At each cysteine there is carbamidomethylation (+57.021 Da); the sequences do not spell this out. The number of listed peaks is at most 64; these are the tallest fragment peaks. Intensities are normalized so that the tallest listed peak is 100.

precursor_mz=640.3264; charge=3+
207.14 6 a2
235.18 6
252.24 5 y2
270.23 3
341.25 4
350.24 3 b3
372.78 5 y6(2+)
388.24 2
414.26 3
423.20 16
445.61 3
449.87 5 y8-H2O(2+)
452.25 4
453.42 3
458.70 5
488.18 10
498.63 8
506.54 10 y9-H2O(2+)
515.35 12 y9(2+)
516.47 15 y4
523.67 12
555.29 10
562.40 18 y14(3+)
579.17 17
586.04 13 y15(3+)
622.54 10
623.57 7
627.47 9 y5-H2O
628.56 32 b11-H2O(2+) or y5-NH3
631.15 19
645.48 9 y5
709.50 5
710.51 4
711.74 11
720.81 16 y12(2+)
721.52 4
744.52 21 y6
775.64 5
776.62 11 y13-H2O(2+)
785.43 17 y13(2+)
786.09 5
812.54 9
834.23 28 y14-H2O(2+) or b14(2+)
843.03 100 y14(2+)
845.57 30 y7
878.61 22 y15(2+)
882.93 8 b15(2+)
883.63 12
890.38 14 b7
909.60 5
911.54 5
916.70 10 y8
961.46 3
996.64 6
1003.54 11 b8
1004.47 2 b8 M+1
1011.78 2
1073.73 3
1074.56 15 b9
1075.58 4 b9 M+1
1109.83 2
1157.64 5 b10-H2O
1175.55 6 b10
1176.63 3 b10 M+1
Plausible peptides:
1. YADECK[Label:13C(6)15N(2)]DIATVEQK[Label:13C(6)15N(2)]PK[Label:13C(6)15N(2)] - 99%
Elemental formula: C63[13C]18H131N15[15N]6O29S | Error: +0.3 ppm | Matched intensity: 68% | Protein: Translation initiation factor IF-3 (infC, A6QHL4) | Organism: Staphylococcus aureus | Precursor neutral mass: 1917.957 Da | Residues whose order the peaks leave open: C5-D7, Q13-K14

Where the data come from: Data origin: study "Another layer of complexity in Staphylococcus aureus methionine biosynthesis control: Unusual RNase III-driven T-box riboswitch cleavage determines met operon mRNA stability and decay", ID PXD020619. Organism: Staphylococcus aureus subsp. aureus str. Newman. Experimental condition: strain: Newman; material: cells; medium: chemically defined medium without methionine; treatment: methionine addition after methionine deprivation; dose: 10 mM methionine. Proteolytic enzyme: trypsin. Fragment masses are of low resolution, good to about 0.5 m/z.